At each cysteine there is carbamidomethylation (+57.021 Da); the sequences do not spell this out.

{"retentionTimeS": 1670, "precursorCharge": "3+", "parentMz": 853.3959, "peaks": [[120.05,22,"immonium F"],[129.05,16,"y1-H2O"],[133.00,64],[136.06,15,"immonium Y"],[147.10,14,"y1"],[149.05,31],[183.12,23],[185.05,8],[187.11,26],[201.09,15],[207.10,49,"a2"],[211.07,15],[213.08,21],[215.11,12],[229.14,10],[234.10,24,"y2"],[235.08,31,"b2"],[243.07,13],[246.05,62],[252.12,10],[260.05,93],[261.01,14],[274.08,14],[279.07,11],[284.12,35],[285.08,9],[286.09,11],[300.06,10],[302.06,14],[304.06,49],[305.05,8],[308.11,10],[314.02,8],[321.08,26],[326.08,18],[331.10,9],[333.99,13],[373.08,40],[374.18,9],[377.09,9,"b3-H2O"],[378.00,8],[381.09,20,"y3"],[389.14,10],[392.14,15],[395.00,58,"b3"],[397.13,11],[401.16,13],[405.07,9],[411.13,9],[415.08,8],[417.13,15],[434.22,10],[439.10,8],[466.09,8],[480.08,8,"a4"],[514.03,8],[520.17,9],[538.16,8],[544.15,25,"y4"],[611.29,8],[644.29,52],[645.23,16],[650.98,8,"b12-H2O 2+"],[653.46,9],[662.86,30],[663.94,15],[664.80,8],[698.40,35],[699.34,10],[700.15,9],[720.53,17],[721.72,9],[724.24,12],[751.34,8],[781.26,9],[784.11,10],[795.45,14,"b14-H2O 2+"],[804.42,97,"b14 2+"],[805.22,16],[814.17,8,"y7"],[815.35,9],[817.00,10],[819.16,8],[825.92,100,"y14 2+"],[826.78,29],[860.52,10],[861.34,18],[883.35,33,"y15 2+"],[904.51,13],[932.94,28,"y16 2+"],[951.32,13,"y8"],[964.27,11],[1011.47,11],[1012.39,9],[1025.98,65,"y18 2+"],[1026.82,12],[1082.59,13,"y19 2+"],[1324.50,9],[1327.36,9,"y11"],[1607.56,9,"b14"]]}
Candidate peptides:
1. SFCIGEVDPIISCEHNGVYFSK	99%
PTMs: only the fixed ones
Chemical formula: C113H168N28O36S2
Calculated monoisotopic mass: 2557.1617 Da
Error: +1.6 ppm
Explained intensity: 35%
Source protein: RE01730p (Swim, Q7JWQ7)
Position in protein: 79-100
Protein's organism: Drosophila melanogaster

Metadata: Organisms in this study: Drosophila melanogaster and Homo sapiens. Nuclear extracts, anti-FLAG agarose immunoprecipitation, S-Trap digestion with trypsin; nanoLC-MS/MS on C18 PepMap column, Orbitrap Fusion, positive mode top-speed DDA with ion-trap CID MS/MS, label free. Experimental condition: strain: S2. enzyme=trypsin. For these measurements the instrument was Orbitrap Fusion. MS2 resolution: low (0.5 m/z tolerance).